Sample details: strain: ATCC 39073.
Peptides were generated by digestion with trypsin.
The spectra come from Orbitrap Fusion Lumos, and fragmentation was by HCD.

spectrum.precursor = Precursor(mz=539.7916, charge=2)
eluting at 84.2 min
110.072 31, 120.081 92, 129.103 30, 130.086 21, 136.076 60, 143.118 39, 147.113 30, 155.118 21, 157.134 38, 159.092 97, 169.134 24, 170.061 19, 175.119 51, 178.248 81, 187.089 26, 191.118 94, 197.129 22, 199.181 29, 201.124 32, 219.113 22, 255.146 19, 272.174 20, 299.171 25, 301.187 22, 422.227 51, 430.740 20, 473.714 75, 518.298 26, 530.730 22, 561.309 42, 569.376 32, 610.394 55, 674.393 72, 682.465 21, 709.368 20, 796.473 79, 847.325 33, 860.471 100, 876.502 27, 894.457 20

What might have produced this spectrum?
AFWIM[Oxidation]IGPK, 99%

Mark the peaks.
immonium F: 120.081
y(1)-H2O: 129.103
y(1)-NH3: 130.086
y(1): 147.113
immonium W: 159.092
a(2): 191.118
b(2): 219.113
y(3): 301.187
y(7)-NH3++: 422.227
y(7)++: 430.740
y(5): 561.309
y(6)-CH4SO: 610.394
y(6): 674.393
y(7)-CH4SO: 796.473
y(7): 860.471

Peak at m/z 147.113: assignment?
The m/z 147.113 peak is y(1), meaning the last residue (K), charge 1+.

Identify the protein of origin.
Aminodeoxyfutalosine synthase (mqnE, Q2RHE3), residues 301 to 309 (shared; other genes: 2).

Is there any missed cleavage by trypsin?
No missed cleavages.

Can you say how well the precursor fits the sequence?
Calc. m/z 539.7913, error +0.5 ppm.